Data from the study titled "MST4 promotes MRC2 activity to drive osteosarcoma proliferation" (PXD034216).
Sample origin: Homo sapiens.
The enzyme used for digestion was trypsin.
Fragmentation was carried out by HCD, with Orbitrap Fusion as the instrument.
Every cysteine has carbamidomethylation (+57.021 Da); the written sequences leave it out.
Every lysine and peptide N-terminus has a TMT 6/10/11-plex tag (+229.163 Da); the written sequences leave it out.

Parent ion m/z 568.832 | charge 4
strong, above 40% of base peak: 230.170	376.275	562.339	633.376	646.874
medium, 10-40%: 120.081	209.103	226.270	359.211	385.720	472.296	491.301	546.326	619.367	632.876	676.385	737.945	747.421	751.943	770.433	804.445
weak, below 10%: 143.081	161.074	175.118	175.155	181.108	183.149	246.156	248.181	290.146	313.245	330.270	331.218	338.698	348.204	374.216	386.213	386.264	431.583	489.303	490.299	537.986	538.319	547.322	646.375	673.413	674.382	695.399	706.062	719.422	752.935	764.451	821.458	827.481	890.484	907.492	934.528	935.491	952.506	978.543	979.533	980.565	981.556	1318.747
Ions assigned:
mz,ion
120.081,immonium F
143.081,internal AA
181.108,internal HA-CO
209.103,internal HA
230.170,tag ion
246.156,y2^2
331.218,a1
348.204,internal PIH
359.211,b1
376.275,y1
385.720,y5^2
472.296,b2
489.303,internal MK
490.299,y9^3
491.301,y2
546.326,internal GMK
547.322,b11^3
562.339,y3
619.367,b3
633.376,y4
646.874,b8^2
676.385,b4
695.399,b9^2
719.422,a5
747.421,b5
751.943,b10^2
770.433,y5
804.445,b6
827.481,y12^2
907.492,a7
935.491,b7
980.565,y7
Proposed peptide: ELFGAGMKPIHAADK - 0.99
Modified residues: only the fixed ones; Elemental formula: C95[13C]12H173N22[15N]3O26S; Theoretical neutral mass: 2271.3018 Da; Explained intensity: 77%; Bond coverage: 14 of 14; From protein: CCR4-NOT transcription complex subunit 6-like (CNOT6L, Q96LI5); Residues: 337-351; Organism: Homo sapiens